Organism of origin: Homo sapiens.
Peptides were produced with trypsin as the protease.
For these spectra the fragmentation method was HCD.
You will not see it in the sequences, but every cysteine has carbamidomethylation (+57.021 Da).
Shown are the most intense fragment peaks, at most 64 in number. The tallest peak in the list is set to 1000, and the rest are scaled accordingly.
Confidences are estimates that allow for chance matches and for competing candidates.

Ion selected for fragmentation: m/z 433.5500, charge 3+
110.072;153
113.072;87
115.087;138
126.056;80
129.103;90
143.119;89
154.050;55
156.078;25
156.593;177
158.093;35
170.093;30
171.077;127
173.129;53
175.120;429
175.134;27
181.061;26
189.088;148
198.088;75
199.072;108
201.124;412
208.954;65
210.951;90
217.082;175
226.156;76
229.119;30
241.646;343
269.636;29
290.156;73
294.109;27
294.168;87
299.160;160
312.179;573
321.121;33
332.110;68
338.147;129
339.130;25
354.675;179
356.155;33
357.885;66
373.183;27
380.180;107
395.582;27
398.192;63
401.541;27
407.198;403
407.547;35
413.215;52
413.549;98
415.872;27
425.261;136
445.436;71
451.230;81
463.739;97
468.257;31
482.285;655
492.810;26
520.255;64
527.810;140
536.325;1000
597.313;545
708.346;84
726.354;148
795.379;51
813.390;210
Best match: Q(deam)SRLSEDGLHR (confidence 75%) / QSR(cit)LSEDGLHR (confidence 15%)
These differ only in where the modification sits.
Assignments, assuming the first: {"immonium H": 110.072, "y2^2": 156.593, "y1-NH3": 158.093, "internal LS-CO": 173.129, "y1": 175.120, "a2": 189.088, "b2-H2O": 199.072, "internal LS": 201.124, "b2": 217.082, "y4^2": 241.646, "y5-H2O^2": 290.156, "y2-H2O": 294.168, "y5^2": 299.160, "y2": 312.179, "internal SED": 332.110, "y6-H2O^2": 354.675, "b3-NH3": 356.155, "b3": 373.183, "y7-H2O^2": 398.192, "y7^2": 407.198, "y3": 425.261, "y8^2": 463.739, "b4-H2O": 468.257, "y4": 482.285, "y5": 597.313, "y6-H2O": 708.346, "y6": 726.354, "y7-H2O": 795.379, "y7": 813.390}